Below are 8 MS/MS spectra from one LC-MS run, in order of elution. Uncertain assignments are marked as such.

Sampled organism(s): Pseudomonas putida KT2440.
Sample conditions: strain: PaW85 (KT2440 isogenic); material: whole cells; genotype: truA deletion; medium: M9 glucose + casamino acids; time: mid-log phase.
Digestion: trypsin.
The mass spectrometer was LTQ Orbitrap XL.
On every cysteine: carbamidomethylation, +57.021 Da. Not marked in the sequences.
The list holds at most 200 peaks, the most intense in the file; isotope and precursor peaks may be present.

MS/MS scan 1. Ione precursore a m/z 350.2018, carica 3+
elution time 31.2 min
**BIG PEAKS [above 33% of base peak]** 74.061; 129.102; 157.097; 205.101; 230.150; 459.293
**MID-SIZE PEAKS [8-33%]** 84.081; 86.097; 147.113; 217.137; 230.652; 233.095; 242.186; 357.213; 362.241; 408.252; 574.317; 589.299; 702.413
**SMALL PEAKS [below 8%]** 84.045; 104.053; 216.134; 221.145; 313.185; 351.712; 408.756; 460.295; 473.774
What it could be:
1) TMLKDPSKK at M+1 - confident
PTMs: none
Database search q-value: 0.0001
Observed mass: 1047.584 Da (M+1 peak)
Peak identities: y1++ at 74.061; Imm-K-NH3 at 84.081; Imm-L/I at 86.097; Imm-M at 104.053; y1-H2O at 129.102; y1 at 147.113; a2 at 205.101; SK internal at 216.134; y4-H2O++ at 221.145; y4++ at 230.150; y4++ isotope at 230.652; b2 at 233.095; LK internal at 242.186; PSK internal at 313.185; LKD internal at 357.213; y3 at 362.241; y7++ at 408.252; y7++ isotope at 408.756; y4 at 459.293; y4 isotope at 460.295; y8++ at 473.774; y5 at 574.317; b5 at 589.299; y6 at 702.413

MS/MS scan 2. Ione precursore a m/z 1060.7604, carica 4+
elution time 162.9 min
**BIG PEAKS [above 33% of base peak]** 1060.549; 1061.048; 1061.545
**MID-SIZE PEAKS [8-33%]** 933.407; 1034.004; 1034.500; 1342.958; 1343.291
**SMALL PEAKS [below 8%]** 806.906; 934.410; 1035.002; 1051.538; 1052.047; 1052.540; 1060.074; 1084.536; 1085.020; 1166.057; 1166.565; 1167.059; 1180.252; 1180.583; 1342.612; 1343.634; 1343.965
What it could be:
1) VLDGSDNPQEFHAVDALVYTPGNADPNKGAVIPESCNAQK at M+2 - tentative
Observed mass: 4239.012 Da (M+2 peak)
Peak identities: y15++ at 806.906; y8 at 933.407; y8 isotope at 934.410; y20++ at 1034.004; y20++ isotope at 1034.500; y20++ 2nd isotope at 1035.002; y21++ at 1084.536; y22++ at 1166.057; y22++ isotope at 1166.565; y22++ 2nd isotope at 1167.059; y38+++ at 1342.612

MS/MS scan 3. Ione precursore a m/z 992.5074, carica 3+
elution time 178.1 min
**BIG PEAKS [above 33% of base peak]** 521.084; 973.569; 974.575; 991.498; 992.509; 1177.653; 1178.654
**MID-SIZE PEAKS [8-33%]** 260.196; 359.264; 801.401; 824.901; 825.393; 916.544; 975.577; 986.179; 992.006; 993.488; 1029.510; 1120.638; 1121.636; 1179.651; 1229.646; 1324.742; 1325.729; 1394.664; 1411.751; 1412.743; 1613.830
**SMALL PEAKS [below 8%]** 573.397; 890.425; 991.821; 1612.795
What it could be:
1) KTEENAKIDTVMSNSFGFGGTNATLVLK at M+3 - fairly confident
PTMs: none
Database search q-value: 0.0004
Observed mass: 2974.500 Da (M+3 peak)
Peak identities: y2 at 260.196; y3 at 359.264; y5 at 573.397; b7 at 801.401; b15++ at 824.901; y9 at 916.544; y10 at 973.569; y10 isotope at 974.575; y10 2nd isotope at 975.577; precursor+++ at 991.498; b9 at 1029.510; y11 at 1120.638; y11 isotope at 1121.636; y12 at 1177.653; y12 isotope at 1178.654; y12 2nd isotope at 1179.651; b11 at 1229.646; y13 at 1324.742; y14 at 1411.751; y14 isotope at 1412.743

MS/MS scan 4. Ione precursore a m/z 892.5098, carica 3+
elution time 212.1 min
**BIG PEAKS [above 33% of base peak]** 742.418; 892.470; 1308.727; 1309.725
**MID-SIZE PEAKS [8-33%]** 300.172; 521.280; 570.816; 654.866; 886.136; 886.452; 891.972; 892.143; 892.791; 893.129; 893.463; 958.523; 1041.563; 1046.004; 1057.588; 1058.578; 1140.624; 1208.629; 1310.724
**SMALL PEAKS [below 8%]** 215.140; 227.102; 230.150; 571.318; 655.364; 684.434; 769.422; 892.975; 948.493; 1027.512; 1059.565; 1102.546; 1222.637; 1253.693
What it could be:
1) ETLEAGKQALVLIPEINLGPQTLAR at M+1 - tentative
Observed mass: 2674.508 Da (M+1 peak)
Peak identities: TL internal at 215.140; PE internal at 227.102; b10++ at 521.280; b11++ at 570.816; b11++ isotope at 571.318; y12++ at 654.866; y12++ isotope at 655.364; y7 at 742.418; b10 at 1041.563; b11 at 1140.624; b12 at 1253.693; y12 at 1308.727; y12 isotope at 1309.725; y12 2nd isotope at 1310.724

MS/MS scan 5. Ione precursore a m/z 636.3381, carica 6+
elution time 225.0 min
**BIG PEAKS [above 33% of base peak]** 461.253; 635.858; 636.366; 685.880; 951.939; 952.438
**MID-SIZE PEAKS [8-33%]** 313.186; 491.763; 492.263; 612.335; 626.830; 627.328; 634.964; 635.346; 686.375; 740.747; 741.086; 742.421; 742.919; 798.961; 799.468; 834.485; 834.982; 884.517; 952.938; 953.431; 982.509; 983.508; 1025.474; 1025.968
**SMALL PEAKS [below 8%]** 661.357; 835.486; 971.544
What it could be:
1) AQIVAEYQQAAGDTGSPEVQVALLTANINKLQGHFK at M+3 - tentative
Observed mass: 3811.985 Da (M+3 peak)
Peak identities: b3 at 313.186; b6 at 612.335; y12++ at 685.880; y20+++ at 740.747; y20+++ isotope at 741.086; y13++ at 742.421; y13++ isotope at 742.919; y14++ at 798.961; y14++ isotope at 799.468; y15++ at 834.485; y15++ isotope at 834.982; y15++ 2nd isotope at 835.486; y8 at 971.544

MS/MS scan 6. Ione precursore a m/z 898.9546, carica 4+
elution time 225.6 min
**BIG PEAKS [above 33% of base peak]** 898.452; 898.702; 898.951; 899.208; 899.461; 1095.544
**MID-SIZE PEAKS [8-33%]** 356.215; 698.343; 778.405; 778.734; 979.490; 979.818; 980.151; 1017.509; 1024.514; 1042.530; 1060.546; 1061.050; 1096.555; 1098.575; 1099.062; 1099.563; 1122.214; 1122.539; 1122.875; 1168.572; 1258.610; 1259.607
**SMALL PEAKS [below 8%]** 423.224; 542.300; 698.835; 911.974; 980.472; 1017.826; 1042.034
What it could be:
1) LIEWLGPKREGDIADEPYIHYAASMQALFEK at M+2 - fairly confident
PTMs: none
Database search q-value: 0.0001
Observed mass: 3591.789 Da (M+2 peak)
Peak identities: b3 at 356.215; y3 at 423.224; b4 at 542.300; y12++ at 698.343; b20+++ at 778.405; b20+++ isotope at 778.734; precursor++++ at 898.452; precursor++++ isotope at 898.702; precursor++++ 2nd isotope at 898.951; precursor++++ 3rd isotope at 899.208; b16++ at 911.974; y26+++ at 979.490; y26+++ isotope at 979.818; y26+++ 2nd isotope at 980.151; y9 at 1024.514; b18++ at 1042.034; b18++ isotope at 1042.530; y10 at 1095.544; y10 isotope at 1096.555; b19++ at 1098.575; y29+++ at 1122.214; y29+++ isotope at 1122.539; y29+++ 2nd isotope at 1122.875; y11 at 1258.610; y11 isotope at 1259.607

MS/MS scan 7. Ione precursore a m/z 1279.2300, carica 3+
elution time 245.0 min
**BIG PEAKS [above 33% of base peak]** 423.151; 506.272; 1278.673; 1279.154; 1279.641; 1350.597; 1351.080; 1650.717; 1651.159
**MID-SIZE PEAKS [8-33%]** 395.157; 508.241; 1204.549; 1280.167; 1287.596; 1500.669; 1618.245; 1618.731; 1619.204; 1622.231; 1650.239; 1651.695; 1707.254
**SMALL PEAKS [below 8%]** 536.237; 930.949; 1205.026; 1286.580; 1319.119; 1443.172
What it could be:
1) GSDYIGDQDAIEYM[Oxidation]CQEGPAAVFELDHMGLPFSR at M+1 - doubtful
2) GSDYIGDQDAIEYMCQ[Deamidated]EGPAAVFELDHM[Oxidation]GLPFSR - doubtful
3) GSDYIGDQDAIEYM[Oxidation]CQ[Deamidated]EGPAAVFELDHMGLPFSR - doubtful
4) GSDYIGDQ[Deamidated]DAIEYM[Oxidation]CQEGPAAVFELDHMGLPFSR - doubtful
Observed mass: 3834.668 Da (M+1 peak)
Peak identities, assuming the first: a4 at 395.157; b4 at 423.151; y4 at 506.272; a5 at 508.241; b5 at 536.237; y21++ at 1204.549; y23++ at 1350.597; y29++ at 1650.239

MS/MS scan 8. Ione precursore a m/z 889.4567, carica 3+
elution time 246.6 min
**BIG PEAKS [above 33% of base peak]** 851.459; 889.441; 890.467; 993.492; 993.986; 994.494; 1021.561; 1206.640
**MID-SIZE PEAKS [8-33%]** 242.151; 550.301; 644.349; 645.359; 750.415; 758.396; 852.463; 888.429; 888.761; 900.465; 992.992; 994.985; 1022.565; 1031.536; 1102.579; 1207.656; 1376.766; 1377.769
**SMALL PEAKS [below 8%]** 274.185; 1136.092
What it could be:
1) QNGGTLGVATMCVGLGQGITTVFERV at M+1 - leaning
2) QN[Deamidated]GGTLGVATMCVGLGQGITTVFERV - doubtful
Observed mass: 2665.348 Da (M+1 peak)
Peak identities, assuming the first: y2 at 274.185; y4 at 550.301; y6 at 750.415; y7 at 851.459; y7 isotope at 852.463; y9 at 1021.561; y9 isotope at 1022.565; y11 at 1206.640; y13 at 1376.766; y13 isotope at 1377.769